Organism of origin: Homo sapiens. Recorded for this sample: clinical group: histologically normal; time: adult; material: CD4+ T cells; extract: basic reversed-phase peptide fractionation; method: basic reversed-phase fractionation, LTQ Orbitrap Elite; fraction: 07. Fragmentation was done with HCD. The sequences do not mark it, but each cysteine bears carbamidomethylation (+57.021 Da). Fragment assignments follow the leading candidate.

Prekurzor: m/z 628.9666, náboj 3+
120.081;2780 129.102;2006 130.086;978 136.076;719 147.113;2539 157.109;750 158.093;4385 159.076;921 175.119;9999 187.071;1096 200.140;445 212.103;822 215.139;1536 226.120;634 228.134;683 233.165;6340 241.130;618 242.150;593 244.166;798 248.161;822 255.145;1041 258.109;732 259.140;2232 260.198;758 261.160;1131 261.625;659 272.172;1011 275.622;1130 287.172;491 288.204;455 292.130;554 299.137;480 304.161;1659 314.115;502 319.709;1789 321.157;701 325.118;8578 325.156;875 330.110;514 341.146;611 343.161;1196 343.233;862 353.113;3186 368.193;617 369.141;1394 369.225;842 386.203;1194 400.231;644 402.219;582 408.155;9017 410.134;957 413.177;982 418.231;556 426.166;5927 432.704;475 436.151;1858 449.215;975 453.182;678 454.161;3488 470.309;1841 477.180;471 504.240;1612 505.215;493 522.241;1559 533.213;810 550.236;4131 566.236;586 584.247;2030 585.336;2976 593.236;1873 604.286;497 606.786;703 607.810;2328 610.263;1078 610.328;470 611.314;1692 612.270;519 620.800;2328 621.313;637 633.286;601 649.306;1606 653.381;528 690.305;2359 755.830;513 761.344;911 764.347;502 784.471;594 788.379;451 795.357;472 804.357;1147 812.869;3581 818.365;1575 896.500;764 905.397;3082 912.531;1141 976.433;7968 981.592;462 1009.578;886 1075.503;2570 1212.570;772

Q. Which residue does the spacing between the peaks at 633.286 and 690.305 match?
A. The interval measures 57.019 and matches glycine (G), residue mass 57.021.

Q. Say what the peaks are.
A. {"y1 +R": 175.119, "y2 +E": 304.161, "y4 +AE": 504.240, "y5 +E": 633.286, "y6 +G": 690.305, "y7 +A": 761.344, "y8 +G": 818.365, "y9 +S": 905.397, "y10 +A": 976.433, "y11 +V": 1075.503, "y12 +H": 1212.570, "y12²⁺": 606.786, "y15²⁺ +NSN": 764.347, "y16²⁺ +P": 812.869, "b2 +FL": 261.160, "y1-H2O": 157.109, "y1-NH3": 158.093, "y15-NH3²⁺": 755.830, "y16-NH3²⁺": 804.357, "a2": 233.165, "int AGE": 258.109, "int PNS": 299.137, "int PNSN": 413.177, "int NSNH": 453.182, "int PNSNH": 550.236, "int PNSNHV": 649.306, "imm(F)": 120.081}

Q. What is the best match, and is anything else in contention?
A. FLPNSNHVASGAGEAEER 99%

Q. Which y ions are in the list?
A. y1, y2, y4, y5, y6, y7, y8, y9, y10, y11, y12, y15 and y16.

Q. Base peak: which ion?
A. Assignment for m/z 175.119: y1, i.e. the last residue (R), charge 1+.